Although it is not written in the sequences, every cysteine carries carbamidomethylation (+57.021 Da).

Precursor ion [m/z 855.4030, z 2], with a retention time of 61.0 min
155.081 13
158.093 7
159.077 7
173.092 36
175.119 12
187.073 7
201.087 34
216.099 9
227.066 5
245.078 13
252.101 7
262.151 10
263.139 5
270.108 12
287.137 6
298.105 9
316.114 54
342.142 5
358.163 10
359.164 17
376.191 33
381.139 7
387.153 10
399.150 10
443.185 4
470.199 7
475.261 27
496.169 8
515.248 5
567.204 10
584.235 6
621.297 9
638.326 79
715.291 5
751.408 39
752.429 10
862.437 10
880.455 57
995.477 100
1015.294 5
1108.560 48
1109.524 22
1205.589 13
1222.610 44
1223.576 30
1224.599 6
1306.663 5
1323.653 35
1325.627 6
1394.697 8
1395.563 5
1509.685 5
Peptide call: AEDATNLDEIYVNSR
Reliability: 0.99
Calculated mass: 1708.7904 Da; Cleavages seen: 13 of 14; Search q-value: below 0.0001; Protein: Glutamyl-tRNA(Gln) amidotransferase subunit A (gatA, Q04M41); Protein's organism: Streptococcus pneumoniae; Precursor neutral mass: 1708.791 Da; Residues whose order the peaks leave open: A1-E2
Explained peaks: y1 (175.119) | y2 (262.151) | y3 (376.191) | y4 (475.261) | y5 (638.326) | y6 (751.408) | y7 (880.455) | y8 (995.477) | y9 (1108.560) | y10 (1222.610) | y11 (1323.653) | y12 (1394.697) | b2 (201.087) | b3 (316.114) | b4 (387.153) | y1-NH3 (158.093) | y3-NH3 (359.164) | y5-NH3 (621.297) | y7-H2O (862.437) | y10-NH3 (1205.589) | b3-H2O (298.105) | b6-H2O (584.235) | a2 (173.092) | int(DA-CO) (159.077) | int(DA) (187.073) | int(TN) (216.099) | int(ED-H2O) (227.066) | int(ED) (245.078) | int(YV) (263.139) | int(ATN) (287.137) | int(LDE) (358.163)

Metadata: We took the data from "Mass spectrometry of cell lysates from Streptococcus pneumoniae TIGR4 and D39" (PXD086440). The study covers Streptococcus pneumoniae TIGR4 and Streptococcus pneumoniae D39. Sample conditions: strain: D39; genotype: wild type; material: cell lysate; extract: size-exclusion fractions 4-5, >10 kDa, SDS-PAGE band. The protein sample was treated with trypsin for digestion. MS/MS acquired on Q Exactive HF.